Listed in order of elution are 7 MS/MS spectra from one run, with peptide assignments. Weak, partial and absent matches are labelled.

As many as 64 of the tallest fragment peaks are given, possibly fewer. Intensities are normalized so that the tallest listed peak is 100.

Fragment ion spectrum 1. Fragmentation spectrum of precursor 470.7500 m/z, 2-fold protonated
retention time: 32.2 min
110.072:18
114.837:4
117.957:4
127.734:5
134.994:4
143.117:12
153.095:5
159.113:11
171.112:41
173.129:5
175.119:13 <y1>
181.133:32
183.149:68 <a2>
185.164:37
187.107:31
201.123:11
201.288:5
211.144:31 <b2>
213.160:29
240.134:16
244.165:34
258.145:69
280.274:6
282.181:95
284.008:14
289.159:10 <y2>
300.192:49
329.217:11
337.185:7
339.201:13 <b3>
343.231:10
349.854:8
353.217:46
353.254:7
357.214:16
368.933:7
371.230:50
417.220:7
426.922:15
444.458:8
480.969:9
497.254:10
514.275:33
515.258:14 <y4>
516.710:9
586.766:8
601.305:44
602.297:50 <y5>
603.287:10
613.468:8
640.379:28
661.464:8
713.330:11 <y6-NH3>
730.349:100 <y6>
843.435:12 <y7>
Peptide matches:
- PIQSPQ(deam)NR, 40%
- PIQ(deam)SPQNR, 35%
- PIQSPQN(deam)R, 10%
Species: Homo sapiens

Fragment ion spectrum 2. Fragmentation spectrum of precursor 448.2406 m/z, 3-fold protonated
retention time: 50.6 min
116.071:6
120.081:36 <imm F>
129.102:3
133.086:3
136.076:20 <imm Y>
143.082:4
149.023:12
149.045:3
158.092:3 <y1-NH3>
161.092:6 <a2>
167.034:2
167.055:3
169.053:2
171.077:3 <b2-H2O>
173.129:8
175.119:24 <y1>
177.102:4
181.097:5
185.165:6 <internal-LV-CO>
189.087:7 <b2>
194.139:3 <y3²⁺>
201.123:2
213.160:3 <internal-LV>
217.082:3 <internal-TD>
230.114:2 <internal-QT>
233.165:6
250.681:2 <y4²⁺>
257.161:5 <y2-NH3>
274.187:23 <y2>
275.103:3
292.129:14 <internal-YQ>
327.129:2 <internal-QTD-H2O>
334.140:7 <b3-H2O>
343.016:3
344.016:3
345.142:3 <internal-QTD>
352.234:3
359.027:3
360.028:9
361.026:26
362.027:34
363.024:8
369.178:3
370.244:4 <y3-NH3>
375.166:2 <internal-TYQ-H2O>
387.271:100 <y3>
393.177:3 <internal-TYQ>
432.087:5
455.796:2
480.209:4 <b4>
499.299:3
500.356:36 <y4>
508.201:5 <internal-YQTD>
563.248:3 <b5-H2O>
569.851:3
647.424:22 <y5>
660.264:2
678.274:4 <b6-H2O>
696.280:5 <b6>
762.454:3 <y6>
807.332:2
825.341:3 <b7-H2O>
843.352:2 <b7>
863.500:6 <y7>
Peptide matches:
- STYQTDFILVR, 99%
Molecular formula: C61H95N15O19
Mass error: +5.3 ppm

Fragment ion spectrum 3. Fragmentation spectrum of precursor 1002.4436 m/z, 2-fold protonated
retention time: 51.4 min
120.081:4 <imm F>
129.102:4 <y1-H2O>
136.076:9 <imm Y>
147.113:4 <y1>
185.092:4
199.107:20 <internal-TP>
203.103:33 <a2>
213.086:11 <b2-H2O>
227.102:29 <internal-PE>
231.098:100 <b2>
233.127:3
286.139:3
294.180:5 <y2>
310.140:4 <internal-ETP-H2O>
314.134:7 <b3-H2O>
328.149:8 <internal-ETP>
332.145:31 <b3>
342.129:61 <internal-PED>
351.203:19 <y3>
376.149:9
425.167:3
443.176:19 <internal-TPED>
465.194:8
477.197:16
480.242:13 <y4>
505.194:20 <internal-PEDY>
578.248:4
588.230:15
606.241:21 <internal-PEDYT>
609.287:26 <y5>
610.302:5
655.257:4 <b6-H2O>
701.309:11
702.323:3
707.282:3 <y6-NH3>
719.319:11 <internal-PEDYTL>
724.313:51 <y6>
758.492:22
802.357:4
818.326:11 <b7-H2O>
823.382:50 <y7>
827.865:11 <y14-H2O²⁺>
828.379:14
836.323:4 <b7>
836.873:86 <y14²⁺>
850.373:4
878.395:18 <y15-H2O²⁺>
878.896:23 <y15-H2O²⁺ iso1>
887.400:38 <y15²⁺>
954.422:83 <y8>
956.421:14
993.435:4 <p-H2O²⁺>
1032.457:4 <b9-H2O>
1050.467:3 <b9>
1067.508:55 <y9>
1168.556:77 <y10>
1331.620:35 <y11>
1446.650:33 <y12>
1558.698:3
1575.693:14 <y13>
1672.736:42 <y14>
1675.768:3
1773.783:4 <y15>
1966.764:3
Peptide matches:
- TETPEDYTLMVDEEGFK, 99%
Molecular formula: C87H130N18O34S
Mass error: +0.4 ppm
Species: Homo sapiens

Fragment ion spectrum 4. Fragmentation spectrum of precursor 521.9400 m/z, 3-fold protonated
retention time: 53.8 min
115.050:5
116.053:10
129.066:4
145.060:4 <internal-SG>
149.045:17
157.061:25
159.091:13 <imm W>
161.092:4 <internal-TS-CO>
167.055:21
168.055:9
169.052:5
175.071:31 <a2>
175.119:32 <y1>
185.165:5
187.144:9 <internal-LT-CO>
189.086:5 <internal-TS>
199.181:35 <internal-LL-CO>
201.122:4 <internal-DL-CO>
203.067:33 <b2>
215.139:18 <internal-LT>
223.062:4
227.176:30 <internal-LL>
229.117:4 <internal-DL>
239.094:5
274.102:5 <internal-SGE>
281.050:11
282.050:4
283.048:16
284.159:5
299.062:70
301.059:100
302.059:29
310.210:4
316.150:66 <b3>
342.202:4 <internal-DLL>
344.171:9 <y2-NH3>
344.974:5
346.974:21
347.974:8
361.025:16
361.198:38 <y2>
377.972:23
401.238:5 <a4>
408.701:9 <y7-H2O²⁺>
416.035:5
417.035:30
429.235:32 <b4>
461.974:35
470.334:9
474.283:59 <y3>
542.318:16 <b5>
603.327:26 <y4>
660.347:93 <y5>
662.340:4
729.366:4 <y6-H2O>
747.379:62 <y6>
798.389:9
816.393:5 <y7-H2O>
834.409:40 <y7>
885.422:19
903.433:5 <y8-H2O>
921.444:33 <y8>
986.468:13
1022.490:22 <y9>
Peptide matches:
- SDLLLTSSSGELWR, 99%
Molecular formula: C68H110N18O24
Mass error: +2.6 ppm
Species: Homo sapiens

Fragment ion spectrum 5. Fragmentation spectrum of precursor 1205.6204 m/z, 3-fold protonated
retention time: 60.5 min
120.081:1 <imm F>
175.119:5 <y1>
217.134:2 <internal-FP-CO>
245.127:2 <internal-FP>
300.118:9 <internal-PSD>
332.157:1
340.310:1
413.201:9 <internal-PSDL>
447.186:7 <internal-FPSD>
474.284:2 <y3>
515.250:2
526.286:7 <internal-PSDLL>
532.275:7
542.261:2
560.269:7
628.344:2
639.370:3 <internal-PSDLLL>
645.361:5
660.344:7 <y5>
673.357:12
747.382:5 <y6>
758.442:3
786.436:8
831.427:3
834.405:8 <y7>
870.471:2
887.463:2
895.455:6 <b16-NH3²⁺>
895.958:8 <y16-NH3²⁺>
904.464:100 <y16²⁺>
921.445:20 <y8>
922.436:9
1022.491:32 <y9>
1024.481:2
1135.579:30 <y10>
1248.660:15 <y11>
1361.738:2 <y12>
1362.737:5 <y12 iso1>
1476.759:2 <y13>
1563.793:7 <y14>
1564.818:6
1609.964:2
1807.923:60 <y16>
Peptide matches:
- IEGYISIVMDAETQKKFPSDLLLTSSSGELWR at M+1, 85%
- something unlisted, 15%
Molecular formula: C162H257N39O52S
Species: Homo sapiens

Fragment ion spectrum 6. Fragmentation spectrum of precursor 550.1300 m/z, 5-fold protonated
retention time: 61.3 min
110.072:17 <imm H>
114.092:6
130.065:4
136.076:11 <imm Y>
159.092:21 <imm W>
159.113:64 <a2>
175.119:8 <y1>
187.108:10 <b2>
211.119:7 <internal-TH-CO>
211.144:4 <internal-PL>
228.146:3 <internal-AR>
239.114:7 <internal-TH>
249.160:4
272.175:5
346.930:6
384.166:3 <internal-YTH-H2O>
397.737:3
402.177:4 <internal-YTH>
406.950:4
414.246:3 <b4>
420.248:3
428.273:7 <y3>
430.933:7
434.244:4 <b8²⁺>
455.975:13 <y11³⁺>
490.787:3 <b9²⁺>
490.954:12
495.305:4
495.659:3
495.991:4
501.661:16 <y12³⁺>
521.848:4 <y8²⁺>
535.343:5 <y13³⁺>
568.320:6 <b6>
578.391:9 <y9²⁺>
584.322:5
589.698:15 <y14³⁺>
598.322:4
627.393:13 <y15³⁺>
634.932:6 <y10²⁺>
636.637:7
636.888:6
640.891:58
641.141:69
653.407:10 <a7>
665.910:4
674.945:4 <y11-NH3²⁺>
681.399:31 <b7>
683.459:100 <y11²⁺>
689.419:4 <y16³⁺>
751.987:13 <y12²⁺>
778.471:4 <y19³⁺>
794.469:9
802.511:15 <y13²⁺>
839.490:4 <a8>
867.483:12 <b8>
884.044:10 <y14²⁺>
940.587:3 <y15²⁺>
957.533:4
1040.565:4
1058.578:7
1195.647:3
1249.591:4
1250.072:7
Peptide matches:
- SVARPGLWLYTHPLIKLLFLPRR, 90%
Molecular formula: C133H212N36O27
Mass error: -6.8 ppm
Species: Homo sapiens

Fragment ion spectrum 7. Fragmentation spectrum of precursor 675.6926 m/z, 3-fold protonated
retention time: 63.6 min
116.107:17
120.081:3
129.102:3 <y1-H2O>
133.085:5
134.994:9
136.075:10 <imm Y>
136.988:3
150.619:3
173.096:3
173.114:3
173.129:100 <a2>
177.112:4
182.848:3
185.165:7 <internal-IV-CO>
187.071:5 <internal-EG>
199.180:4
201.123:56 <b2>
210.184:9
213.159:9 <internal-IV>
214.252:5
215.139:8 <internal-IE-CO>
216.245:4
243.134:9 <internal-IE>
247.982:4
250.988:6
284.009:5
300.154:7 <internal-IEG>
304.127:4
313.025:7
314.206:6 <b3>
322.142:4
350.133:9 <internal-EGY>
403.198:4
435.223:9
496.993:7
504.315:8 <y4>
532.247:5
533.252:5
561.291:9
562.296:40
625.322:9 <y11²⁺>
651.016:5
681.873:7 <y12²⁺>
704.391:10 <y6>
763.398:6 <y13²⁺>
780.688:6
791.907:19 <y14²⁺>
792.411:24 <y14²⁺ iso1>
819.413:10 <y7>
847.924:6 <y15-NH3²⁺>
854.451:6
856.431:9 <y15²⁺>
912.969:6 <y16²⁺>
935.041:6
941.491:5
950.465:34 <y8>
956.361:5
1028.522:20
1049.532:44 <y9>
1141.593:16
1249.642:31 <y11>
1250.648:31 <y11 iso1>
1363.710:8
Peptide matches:
- SLIEGYISIVMDAETQKK, 99%
Molecular formula: C89H149N21O30S
Mass error: +2.9 ppm
Species: Homo sapiens

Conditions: In terms of species, the sample is from Homo sapiens. MS2 fragmentation method: HCD.